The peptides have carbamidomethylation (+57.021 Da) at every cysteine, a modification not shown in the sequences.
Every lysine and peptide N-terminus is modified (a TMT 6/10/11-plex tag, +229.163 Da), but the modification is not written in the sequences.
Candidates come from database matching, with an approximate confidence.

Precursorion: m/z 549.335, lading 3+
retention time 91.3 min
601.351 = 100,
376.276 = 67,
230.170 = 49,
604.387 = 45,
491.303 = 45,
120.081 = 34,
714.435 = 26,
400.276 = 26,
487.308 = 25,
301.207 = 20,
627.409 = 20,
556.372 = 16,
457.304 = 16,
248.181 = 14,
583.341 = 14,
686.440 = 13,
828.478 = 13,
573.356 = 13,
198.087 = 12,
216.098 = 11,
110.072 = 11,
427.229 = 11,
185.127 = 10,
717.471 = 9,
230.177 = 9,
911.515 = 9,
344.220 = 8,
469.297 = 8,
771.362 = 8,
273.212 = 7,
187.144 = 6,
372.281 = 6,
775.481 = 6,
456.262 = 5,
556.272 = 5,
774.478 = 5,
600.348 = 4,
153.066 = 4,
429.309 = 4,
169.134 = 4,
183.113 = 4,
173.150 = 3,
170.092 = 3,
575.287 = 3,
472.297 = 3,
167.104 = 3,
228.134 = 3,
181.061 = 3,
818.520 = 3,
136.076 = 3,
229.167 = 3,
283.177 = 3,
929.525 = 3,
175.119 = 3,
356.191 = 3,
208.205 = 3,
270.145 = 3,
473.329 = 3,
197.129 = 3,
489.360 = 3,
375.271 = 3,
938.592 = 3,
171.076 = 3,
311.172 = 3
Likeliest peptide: AVSNINTLLDK
Reliability: 0.99
Next best: none found
Elemental formula: C67[13C]8H130N16[15N]2O22
Calculated mass: 1644.9816 Da
Intensity explained: 67%
Protein's organism: Homo sapiens
Observed mass: 1644.983 Da
Residues whose order the peaks leave open: none
Fragment ions: 198.087 int NT-H2O, 216.098 int NT, 228.134 int NI, 230.170 intact tag, 273.212 a1, 301.207 b1, 372.281 a2, 376.276 y1, 400.276 b2, 469.297 b3-H2O, 487.308 b3, 491.303 y2, 573.356 a4, 583.341 b4-H2O, 601.351 b4, 604.387 y3, 686.440 a5, 714.435 b5, 717.471 y4, 818.520 y5, 828.478 b6, 911.515 b7-H2O, 929.525 b7

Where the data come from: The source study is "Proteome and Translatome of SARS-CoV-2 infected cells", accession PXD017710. Taxon: Homo sapiens. Methanol/chloroform precipitation, urea lysis, LysC/trypsin digestion, C18 SepPak desalting, TMT labelling, pooling, high-pH reversed-phase fractionation (8 fractions); Q Exactive HF. The sample: run type: fraction series; material: cells; fraction: 6. The sample was digested using trypsin. Mass spectrometer: Q Exactive HF. Fragmentation method: HCD.